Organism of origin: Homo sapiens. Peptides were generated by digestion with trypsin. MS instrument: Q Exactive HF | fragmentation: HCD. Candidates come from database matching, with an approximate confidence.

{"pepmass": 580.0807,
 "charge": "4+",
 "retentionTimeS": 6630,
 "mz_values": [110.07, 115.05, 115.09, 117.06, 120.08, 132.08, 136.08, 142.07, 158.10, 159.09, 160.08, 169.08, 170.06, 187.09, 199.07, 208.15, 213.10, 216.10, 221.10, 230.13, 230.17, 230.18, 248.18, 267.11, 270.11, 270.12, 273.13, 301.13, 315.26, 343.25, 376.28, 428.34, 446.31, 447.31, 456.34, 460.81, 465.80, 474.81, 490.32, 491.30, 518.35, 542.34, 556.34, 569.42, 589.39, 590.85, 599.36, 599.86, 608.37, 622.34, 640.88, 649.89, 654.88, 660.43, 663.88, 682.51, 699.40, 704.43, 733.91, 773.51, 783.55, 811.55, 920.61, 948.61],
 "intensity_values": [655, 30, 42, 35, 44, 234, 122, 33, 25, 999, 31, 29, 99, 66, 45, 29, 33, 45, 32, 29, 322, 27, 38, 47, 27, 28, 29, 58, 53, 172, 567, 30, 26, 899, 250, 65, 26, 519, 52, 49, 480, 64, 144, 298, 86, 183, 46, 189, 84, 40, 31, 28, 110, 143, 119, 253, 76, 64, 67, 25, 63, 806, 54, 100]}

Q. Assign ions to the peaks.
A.
- 376.28: y1
- 447.31: y2
- 518.35: y3
- 704.43: y4
- 343.25: b1
- 456.34: b2
- 569.42: b3
- 682.51: b4
- 811.55: b5
- 948.61: b6
- 474.81: b6^2+
- 556.34: b7^2+
- 599.86: b8^2+
- 663.88: b9^2+
- 699.40: b10^2+
- 465.80: b6-18^2+
- 590.85: b8-18^2+
- 654.88: b9-18^2+
- 733.91: b11-18^2+
- 315.26: a1
- 428.34: a2
- 783.55: a5
- 920.61: a6
- 216.10: int SQ
- 267.11: int EH
- 273.13: int HY-28
- 301.13: int HY
- 110.07: imm. H
- 136.08: imm. Y
- 159.09: imm. W
- 230.17: whole tag

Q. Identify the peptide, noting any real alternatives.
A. [TMT6plex]-LIILEHYSQASEWAAK[TMT6plex]
Probability correct: 99%